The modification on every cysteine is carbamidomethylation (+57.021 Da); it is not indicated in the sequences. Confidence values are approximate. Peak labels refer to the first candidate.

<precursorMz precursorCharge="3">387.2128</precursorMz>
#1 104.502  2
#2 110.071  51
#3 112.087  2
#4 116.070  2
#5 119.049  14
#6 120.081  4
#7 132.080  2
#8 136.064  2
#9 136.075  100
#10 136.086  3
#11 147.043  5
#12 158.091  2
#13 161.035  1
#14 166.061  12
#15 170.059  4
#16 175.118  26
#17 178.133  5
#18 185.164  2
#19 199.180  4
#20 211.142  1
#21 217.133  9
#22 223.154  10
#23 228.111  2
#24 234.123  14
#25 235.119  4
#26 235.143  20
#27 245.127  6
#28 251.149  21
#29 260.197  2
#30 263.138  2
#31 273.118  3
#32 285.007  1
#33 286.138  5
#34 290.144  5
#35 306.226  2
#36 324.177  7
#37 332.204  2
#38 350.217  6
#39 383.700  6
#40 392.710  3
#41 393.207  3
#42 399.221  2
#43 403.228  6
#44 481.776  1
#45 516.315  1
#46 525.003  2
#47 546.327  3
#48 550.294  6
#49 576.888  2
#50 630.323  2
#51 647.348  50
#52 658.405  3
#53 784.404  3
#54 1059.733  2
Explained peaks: 175.118 -> y1+; 290.144 -> y2+; 403.228 -> y3+; 550.294 -> y4+; 647.348 -> y5+; 324.177 -> y5++; 784.404 -> y6+; 392.710 -> y6++; 263.138 -> b2+; 158.091 -> y1-NH3+; 273.118 -> y2-NH3+; 630.323 -> y5-NH3+; 383.700 -> y6-H2O++; 245.127 -> b2-H2O+; 235.143 -> a2+; 223.154 -> LH-CO internal; 235.119 -> HP internal; 251.149 -> LH internal; 350.217 -> VLH internal; 110.071 -> immonium H; 112.087 -> immonium R-NH3; 120.081 -> immonium F; 136.075 -> immonium Y
Matches:
- YVLHPFLDR (confidence 0.99)
PTMs: none
Share of listed intensity explained: 75%
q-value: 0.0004
Measured neutral mass: 1158.617 Da

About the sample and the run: The biological material was derived from Saccharomycopsis capsularis. Sample details: strain: CBS 5064; material: cells; treatment: sporulation conditions; medium: YM agar; time: 24 days at 25 °C. The digestion used trypsin. Recorded with HCD fragmentation (instrument: Q Exactive).